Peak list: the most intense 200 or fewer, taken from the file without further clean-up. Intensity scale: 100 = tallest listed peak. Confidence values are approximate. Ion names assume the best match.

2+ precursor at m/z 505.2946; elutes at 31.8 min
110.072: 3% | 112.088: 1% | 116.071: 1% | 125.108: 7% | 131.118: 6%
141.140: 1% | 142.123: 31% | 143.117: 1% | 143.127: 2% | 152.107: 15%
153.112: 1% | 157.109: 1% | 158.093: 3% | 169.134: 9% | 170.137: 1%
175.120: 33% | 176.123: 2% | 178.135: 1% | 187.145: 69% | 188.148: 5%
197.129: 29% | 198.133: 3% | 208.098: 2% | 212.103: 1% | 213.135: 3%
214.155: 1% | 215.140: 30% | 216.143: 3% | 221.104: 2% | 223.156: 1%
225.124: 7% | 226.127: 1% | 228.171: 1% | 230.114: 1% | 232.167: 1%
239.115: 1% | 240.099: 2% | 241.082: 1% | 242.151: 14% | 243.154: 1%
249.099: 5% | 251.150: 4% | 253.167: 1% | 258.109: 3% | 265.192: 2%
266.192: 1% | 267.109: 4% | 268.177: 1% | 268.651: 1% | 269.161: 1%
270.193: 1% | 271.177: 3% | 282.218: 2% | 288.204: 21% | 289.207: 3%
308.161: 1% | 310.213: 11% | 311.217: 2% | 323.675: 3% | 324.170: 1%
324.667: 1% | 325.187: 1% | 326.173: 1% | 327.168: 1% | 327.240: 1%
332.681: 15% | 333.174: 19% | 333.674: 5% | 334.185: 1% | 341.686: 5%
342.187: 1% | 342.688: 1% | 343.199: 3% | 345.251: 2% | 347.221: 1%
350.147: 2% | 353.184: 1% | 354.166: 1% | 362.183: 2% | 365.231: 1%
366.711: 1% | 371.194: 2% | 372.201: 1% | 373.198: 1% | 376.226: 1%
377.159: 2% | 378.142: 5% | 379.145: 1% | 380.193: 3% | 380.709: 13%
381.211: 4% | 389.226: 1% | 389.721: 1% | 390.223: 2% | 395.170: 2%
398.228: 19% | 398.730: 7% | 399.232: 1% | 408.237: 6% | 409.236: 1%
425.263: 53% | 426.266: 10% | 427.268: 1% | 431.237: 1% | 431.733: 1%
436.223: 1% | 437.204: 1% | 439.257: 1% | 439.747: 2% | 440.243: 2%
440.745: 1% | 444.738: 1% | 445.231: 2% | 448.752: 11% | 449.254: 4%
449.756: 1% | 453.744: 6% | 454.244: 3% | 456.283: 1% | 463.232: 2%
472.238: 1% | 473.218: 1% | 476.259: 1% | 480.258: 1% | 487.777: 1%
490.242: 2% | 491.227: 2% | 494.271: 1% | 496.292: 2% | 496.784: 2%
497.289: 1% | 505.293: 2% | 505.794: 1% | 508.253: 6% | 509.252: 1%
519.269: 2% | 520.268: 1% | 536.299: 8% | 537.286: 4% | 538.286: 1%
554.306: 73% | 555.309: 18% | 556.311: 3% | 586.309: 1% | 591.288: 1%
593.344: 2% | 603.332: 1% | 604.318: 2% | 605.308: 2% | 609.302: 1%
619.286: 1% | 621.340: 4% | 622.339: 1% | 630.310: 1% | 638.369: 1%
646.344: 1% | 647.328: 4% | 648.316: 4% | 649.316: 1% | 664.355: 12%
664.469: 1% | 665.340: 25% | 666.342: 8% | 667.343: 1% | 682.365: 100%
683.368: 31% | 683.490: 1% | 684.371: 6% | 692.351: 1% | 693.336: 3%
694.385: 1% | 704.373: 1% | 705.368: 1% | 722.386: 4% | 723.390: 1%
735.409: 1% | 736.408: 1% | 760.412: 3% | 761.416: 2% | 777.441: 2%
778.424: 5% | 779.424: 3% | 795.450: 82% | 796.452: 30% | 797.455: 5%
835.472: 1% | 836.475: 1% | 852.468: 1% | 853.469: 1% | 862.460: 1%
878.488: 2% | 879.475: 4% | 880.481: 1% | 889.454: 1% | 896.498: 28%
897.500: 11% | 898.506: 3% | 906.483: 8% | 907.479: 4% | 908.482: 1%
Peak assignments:
* 682.365 = y5
* 795.450 = y6
* 554.306 = y4
* 187.145 = a2
* 425.263 = y3
* 175.120 = y1
* 683.368 = y5 M+1
* 215.140 = b2
* 796.452 = y6 M+1
* 197.129 = b2-H2O
* 896.498 = y7
* 665.340 = y5-NH3
* 288.204 = y2
* 333.174 = y5-NH3^2
* 398.228 = y6^2
* 555.309 = y4 M+1
* 332.681 = y5-H2O^2
* 242.151 = internal LQ
* 664.355 = y5-H2O
* 897.500 = y7 M+1
* 310.213 = b3-H2O
* 448.752 = y7^2
* 426.266 = y3 M+1
* 666.342 = y5-NH3 M+1
* 536.299 = y4-H2O
* 398.730 = y6^2 M+1
* 508.253 = internal LQEH
* 684.371 = y5 M+2
* 408.237 = y3-NH3
* 188.148 = a2 M+1
* 333.674 = y5-NH3^2 M+1
* 797.455 = y6 M+2
* 778.424 = y6-NH3
* 341.686 = y5^2
* 249.099 = internal EH-H2O
* 449.254 = y7^2 M+1
* 879.475 = y7-NH3
* 251.150 = internal HL
* 267.109 = internal EH
* 722.386 = b6
* 258.109 = internal QE
* 110.072 = H immonium
* 216.143 = b2 M+1
* 380.193 = internal EHL
* 556.311 = y4 M+2
* 343.199 = internal TLQ
* 271.177 = y2-NH3
* 198.133 = b2-H2O M+1
* 289.207 = y2 M+1
* 779.424 = y6-NH3 M+1
* 898.506 = y7 M+2
* 158.093 = y1-NH3
* 878.488 = y7-H2O
* 439.747 = y7-H2O^2
* 240.099 = internal QE-H2O
* 505.293 = parent^2
* 377.159 = internal QEH-H2O
* 395.170 = internal QEH
* 362.183 = internal EHL-H2O
* 496.292 = parent-H2O^2
* 311.217 = b3-H2O M+1
* 496.784 = parent-NH3^2
* 440.243 = y7-NH3^2
* 371.194 = internal LQE
* 176.123 = y1 M+1
* 777.441 = y6-H2O
* 694.385 = a6
* 505.794 = parent^2 M+1
* 880.481 = y7-NH3 M+1
* 353.184 = b6-NH3^2
* 243.154 = internal LQ M+1
* 325.187 = internal TLQ-H2O
* 704.373 = b6-H2O
* 399.232 = y6^2 M+2
* 472.238 = internal TLQE
* 223.156 = internal HL-CO
* 667.343 = y5-NH3 M+2
* 509.252 = internal LQEH M+1
* 268.651 = y4-H2O^2
* 440.745 = y7-NH3^2 M+1
* 449.756 = y7^2 M+2
* 723.390 = b6 M+1
* 389.226 = y6-H2O^2
* 157.109 = y1-H2O
* 835.472 = b7
* 112.088 = R-NH3 immonium
* 427.268 = y3 M+2
* 342.187 = y5^2 M+1
* 439.257 = b4-NH3
* 409.236 = y3-NH3 M+1
* 230.114 = internal QE-CO
* 456.283 = b4
* 372.201 = internal LQE M+1
* 342.688 = y5^2 M+2
* 239.115 = internal EH-CO
* 214.155 = internal LQ-CO
* 497.289 = parent-NH3^2 M+1
* 836.475 = b7 M+1
* 270.193 = y2-H2O
Peptide matches: {"LTLQEHLR": 0.99}
Mods: none
Elemental formula: C44H76N14O13
Theoretical neutral mass: 1008.5716 Da
Explained intensity: 81%
Bonds covered: 7 of 7
Organism: Homo sapiens

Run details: The origin of the sample is Homo sapiens. Fragmentation used: HCD.